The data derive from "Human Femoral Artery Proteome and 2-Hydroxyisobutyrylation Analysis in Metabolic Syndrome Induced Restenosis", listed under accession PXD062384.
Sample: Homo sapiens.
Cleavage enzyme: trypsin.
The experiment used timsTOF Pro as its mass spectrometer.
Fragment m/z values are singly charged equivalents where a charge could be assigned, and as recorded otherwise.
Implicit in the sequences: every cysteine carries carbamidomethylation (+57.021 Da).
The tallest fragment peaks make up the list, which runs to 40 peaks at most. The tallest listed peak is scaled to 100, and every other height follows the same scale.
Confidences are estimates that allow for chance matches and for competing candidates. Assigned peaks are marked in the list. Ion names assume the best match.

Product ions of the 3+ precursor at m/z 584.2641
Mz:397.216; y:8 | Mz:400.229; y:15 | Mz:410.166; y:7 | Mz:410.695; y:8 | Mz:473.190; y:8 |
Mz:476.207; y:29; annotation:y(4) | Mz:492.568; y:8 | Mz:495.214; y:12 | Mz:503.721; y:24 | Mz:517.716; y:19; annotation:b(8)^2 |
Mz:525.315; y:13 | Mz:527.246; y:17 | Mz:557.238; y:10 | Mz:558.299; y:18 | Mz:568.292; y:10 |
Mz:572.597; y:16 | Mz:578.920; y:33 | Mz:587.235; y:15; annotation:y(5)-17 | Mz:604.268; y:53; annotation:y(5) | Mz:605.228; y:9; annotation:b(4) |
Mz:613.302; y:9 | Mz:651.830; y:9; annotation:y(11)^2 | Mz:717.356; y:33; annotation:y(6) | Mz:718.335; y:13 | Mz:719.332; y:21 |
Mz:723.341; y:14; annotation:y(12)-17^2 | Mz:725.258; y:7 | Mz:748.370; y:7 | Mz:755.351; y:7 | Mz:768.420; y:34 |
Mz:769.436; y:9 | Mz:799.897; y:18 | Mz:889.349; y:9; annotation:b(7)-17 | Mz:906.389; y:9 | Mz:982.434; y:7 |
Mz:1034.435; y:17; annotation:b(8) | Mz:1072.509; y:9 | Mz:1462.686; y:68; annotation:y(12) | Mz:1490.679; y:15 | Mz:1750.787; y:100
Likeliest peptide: CQCRPGFQLQEDGR
Confidence: 0.99
Chemical formula: C70H111N25O24S2
Theoretical neutral mass: 1749.7675 Da
Share of listed intensity explained: 37%
Source protein: Multiple epidermal growth factor-like domains protein 6 (MEGF6, O75095)